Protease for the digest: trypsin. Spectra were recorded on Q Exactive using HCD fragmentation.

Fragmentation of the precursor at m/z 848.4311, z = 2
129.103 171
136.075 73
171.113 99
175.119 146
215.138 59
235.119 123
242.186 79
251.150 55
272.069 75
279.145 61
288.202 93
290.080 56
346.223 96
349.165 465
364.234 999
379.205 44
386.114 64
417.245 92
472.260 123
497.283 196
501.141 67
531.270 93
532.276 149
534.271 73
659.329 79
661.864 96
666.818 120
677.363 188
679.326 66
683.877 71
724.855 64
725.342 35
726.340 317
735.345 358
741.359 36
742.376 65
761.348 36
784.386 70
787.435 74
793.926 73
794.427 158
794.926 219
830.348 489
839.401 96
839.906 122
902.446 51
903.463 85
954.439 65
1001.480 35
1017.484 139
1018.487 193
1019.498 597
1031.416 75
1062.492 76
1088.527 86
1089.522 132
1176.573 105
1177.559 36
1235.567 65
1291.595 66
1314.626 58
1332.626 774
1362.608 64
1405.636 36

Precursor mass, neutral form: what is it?
Computed: 1694.848 Da. Method: (m/z − 1.00728) × 2.

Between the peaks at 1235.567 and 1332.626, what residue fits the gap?
The peaks are 97.059 apart, matching proline (P) with residue mass 97.053.

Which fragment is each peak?
379.205 y3 +MTK; 679.326 y5 +YH; 1019.498 y9; 1235.567 y11 +TD; 1332.626 y12 +P; 666.818 y12(2+); 735.345 y13(2+) +H; 364.234 b3 +ILH; 677.363 b6 +PTD; 659.329 b12(2+); 724.855 b13(2+) +M; 129.103 y1-H2O; 1001.480 y9-H2O; 1314.626 y12-H2O; 726.340 y13-H2O(2+); 346.223 b3-H2O; 839.906 precursor-NH3(2+); 235.119 int HP; 251.150 int LH; 136.075 immonium Y

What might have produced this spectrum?
ILHPTDPGSVYHMTK (secure)

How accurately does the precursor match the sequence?
The expected m/z is 848.4298, making the error +1.5 ppm.

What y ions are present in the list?
y3, y5, y9, y11, y12 and y13.